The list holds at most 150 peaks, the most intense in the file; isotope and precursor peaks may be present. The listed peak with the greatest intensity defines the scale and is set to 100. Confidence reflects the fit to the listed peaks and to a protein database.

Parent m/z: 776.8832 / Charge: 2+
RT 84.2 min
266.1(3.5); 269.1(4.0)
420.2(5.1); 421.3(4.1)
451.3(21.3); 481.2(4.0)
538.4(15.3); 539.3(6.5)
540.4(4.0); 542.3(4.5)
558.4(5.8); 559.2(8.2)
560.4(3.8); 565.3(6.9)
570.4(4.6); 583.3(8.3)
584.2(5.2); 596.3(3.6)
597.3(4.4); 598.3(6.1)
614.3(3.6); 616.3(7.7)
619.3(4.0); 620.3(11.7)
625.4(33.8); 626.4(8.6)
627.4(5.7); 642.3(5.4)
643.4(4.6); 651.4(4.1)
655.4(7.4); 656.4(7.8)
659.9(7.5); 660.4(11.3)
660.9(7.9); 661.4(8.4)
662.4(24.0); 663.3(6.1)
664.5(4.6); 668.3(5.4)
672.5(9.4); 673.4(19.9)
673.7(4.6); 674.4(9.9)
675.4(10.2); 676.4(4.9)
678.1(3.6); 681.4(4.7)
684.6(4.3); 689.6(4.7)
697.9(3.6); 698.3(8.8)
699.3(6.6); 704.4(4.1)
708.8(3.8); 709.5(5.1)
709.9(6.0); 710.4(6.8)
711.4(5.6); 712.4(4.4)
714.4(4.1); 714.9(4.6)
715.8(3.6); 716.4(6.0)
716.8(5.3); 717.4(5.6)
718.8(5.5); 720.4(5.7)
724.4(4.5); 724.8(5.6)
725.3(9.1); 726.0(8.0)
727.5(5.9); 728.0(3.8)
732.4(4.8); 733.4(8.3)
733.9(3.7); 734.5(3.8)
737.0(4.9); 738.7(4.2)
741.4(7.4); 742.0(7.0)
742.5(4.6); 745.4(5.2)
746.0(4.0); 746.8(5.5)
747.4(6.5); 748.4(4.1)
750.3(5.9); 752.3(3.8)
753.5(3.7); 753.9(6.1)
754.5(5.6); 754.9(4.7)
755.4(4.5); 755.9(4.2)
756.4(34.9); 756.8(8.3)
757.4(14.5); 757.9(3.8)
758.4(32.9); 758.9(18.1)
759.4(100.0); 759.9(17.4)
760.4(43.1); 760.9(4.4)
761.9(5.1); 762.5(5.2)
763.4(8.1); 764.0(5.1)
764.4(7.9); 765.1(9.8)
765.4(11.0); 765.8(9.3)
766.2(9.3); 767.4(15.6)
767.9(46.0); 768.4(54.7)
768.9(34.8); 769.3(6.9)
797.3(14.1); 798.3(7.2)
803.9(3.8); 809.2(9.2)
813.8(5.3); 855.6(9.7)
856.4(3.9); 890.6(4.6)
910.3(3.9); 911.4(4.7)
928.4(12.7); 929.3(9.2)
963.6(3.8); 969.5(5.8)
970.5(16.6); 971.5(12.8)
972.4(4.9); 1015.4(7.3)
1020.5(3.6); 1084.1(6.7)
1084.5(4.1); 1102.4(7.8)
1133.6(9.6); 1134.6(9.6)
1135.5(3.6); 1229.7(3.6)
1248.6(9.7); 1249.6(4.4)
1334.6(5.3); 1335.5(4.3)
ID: AYGGAYDVMSSK(itraq8) (99%)
PTMs: an iTRAQ 8-plex tag on K12
Formula: C61[13C]7H105N16[15N]O22S
Monoisotopic mass: 1551.7546 Da
Precursor error: -1.8 ppm
Explained intensity: 23%
Backbone bonds with an ion: 7 of 11
Protein: Propionyl-CoA carboxylase beta chain, mitochondrial (PCCB, P05166)
Location: 434-445
Taxon: Homo sapiens
Stretches of unproven order: A1-A5
Peak annotations: 420.2 -> b5, 451.3 -> y1, 538.4 -> y2, 539.3 -> y2 M+1, 565.3 -> b6-H2O, 583.3 -> b6, 625.4 -> y3, 626.4 -> y3 M+1, 698.3 -> b7, 756.4 -> y4, 767.9 -> prec-H2O 2+, 797.3 -> b8, 798.3 -> b8 M+1, 855.6 -> y5, 856.4 -> y5 M+1, 928.4 -> b9, 929.3 -> b9 M+1, 970.5 -> y6, 971.5 -> y6 M+1, 1015.4 -> b10, 1084.5 -> b11-H2O, 1102.4 -> b11, 1133.6 -> y7

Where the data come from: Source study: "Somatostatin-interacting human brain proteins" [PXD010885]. The sample originates from Homo sapiens. Conditions of this sample: material: brain frontal lobe extract; clinical group: non-dementia postmortem; extract: streptavidin affinity capture eluate with biotinylated somatostatin peptide baits; mixed baits: SST28, SST14, SST14Δ7–10 control. The protein sample was treated with trypsin for digestion. Measured on Orbitrap Fusion ETD (CID). Fragment tolerance: 0.5 m/z.